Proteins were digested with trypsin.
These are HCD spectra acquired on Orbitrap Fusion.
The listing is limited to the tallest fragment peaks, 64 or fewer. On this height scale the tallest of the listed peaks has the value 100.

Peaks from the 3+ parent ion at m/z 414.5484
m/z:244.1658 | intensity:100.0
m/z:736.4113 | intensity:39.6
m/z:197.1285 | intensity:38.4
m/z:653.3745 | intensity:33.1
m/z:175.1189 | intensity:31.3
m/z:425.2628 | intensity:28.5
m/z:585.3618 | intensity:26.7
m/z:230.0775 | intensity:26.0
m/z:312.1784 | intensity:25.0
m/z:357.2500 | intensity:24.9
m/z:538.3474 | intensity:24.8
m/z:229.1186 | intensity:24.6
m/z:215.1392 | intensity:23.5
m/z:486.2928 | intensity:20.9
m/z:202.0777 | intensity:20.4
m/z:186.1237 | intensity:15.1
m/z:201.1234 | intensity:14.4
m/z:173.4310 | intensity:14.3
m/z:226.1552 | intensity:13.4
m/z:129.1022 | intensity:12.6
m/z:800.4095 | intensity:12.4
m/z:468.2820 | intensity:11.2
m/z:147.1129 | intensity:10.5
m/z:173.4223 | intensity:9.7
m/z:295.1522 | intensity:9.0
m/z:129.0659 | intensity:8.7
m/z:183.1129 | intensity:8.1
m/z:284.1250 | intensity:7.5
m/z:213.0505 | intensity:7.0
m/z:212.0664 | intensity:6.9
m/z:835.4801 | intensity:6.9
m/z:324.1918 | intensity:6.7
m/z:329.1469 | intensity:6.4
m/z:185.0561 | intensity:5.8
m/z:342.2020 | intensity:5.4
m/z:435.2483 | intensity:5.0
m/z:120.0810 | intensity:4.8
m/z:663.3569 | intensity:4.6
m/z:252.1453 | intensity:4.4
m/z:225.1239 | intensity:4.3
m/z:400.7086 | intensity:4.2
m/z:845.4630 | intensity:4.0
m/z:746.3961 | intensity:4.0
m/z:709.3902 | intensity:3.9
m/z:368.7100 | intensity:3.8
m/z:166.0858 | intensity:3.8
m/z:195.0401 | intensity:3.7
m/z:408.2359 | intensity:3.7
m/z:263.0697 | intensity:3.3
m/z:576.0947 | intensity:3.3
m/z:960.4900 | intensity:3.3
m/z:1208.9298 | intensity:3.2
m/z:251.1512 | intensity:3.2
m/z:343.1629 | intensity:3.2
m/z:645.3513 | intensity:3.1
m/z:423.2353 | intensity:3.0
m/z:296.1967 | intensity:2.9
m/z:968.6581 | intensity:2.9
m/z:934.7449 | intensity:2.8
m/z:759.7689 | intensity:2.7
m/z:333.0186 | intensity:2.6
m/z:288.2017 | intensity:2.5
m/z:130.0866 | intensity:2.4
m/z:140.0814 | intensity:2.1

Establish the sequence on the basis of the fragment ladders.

Precursor neutral mass is 1240.623 Da (m/z 414.5484, charge state 3+).

The y series goes from the C-terminus, and its starting value is water plus a proton (19.018):
y1 175.1189: +156.1011 = R
y2 312.1784: +137.0595 = H
y3 425.2628: +113.0844 = L/I
y4 538.3474: +113.0846 = L/I
y5 653.3745: +115.0271 = D
y6 800.4095: +147.0350 = M(+15.99)
Remainder from the last y ion to MH+: 441.22 = a gap, left open

Take a proton (1.007) as the start and read the b series from the N-terminus:
b2 229.1186: +228.1113 = possibly D + L/I, or E + V, or M + P
b3 343.1629: +114.0443 = N

Across the two ladders, b 343.1629 to the complement of y 800.4095: 99.07 = V

Putting the steps together: [228.1113 Da]NVM[Oxidation]DLLHR. This is not a full sequence. Any L could be I.

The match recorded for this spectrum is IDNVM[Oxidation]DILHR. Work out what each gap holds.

ID weighs 228.111, for the gap of 228.1113.
Peptide mass: 1240.623 Da (calculated).

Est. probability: 99%
Peaks accounted for: 175.1189: y1, 201.1234: a2, 229.1186: b2, 295.1522: y2-NH3, 312.1784: y2, 329.1469: int DNV, 342.2020: int DIL, 343.1629: b3, 368.7100: y6-CH4SO++, 400.7086: y6++, 408.2359: y3-NH3, 425.2628: y3, 538.3474: y4, 653.3745: y5, 736.4113: y6-CH4SO, 800.4095: y6, 835.4801: y7-CH4SO